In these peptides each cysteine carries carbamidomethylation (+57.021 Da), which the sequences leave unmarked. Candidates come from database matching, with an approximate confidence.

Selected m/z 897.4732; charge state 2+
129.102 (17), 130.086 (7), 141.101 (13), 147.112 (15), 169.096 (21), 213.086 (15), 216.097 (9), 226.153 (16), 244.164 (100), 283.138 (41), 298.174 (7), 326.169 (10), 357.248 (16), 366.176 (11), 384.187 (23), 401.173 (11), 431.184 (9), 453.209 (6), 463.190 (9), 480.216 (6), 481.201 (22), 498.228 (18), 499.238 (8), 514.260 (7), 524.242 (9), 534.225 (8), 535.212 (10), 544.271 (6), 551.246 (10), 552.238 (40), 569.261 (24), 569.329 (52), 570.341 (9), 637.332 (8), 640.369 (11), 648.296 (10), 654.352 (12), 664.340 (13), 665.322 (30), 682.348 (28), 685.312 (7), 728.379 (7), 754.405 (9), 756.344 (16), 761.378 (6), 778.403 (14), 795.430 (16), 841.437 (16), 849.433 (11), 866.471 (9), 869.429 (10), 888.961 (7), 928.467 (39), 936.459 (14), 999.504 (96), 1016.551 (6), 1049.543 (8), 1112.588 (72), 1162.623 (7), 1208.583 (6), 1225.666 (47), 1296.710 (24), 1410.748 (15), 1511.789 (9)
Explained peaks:
244.164,y2+
999.504,y10+
1112.588,y11+
569.329,y5+
1225.666,y12+
283.138,b3+
552.238,b6-NH3+
928.467,y9+
665.322,b7-NH3+
682.348,b7+
569.261,b6+
1296.710,y13+
384.187,b4+
481.201,b5-NH3+
169.096,b2+
498.228,b5+
129.102,y1-H2O+
841.437,y8+
357.248,y3+
795.430,b8+
226.153,y2-H2O+
1410.748,y14+
213.086,internal PD
147.112,y1+
778.403,b8-NH3+
141.101,a2+
664.340,b7-H2O+
654.352,a7+
366.176,b4-H2O+
640.369,y6+
401.173,internal ANTN
849.433,b9-NH3+
326.169,internal PDI
754.405,y7+
216.097,internal NT
866.471,b9+
1511.789,y15+
130.086,y1-NH3+
888.961,precursor-NH3++
1208.583,b13-NH3+
480.216,b5-H2O+
Rank 1: PANTNALIASSNAPDIPK
Probability: 99%
Competing matches: none
PTMs: none
Monoisotopic mass: 1792.9319 Da
Bonds covered: 15 of 17
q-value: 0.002
Measured neutral mass: 1792.932 Da
Specificity: one end was not made by the enzyme
Residues whose order the peaks leave open: P1-A2, P14-D15

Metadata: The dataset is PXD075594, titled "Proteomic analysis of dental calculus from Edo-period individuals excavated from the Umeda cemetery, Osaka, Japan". Recorded for this sample: organism: Homo sapiens; material: dental calculus (archaeological). Enzymatic digestion was performed using trypsin. Instrument: Q Exactive Plus; fragmentation: HCD.